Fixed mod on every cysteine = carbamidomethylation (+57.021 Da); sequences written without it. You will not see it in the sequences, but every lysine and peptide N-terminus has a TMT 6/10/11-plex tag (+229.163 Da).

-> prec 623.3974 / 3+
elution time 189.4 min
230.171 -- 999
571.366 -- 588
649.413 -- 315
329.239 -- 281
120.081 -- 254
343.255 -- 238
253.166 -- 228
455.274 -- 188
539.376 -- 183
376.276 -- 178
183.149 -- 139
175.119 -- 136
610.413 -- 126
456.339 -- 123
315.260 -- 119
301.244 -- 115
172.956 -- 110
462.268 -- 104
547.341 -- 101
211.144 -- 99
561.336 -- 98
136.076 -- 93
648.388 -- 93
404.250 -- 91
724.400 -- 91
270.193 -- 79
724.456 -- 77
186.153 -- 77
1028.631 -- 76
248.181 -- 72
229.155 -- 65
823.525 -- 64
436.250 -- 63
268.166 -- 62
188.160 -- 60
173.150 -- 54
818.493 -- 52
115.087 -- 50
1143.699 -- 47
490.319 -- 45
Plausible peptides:
- LLDLRPLGLTGNK (99%)
Molecular formula: C79[13C]8H152N20[15N]2O22
Calculated monoisotopic mass: 1867.1661 Da
Error: +2.3 ppm
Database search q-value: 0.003
Source protein: Serine hydroxymethyltransferase (EMIHUDRAFT_433725, R1DPF5)
Location: 340-352
Annotated peaks: 376.28 y1+; 490.32 y2+; 547.34 y3+; 648.39 y4+; 818.49 y6+; 1028.63 y8+; 649.41 y10++; 343.26 b1+; 456.34 b2+; 571.37 b3+; 823.53 b5-NH3+; 315.26 a1+; 268.17 int(PLG); 230.17 tag ion

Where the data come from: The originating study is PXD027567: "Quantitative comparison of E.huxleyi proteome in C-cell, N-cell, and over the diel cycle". Species: Emiliania huxleyi. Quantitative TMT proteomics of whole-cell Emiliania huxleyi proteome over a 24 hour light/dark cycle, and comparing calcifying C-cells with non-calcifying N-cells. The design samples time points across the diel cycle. The peptides come from proteins digested with trypsin. Spectra were recorded on Q Exactive HF using HCD fragmentation.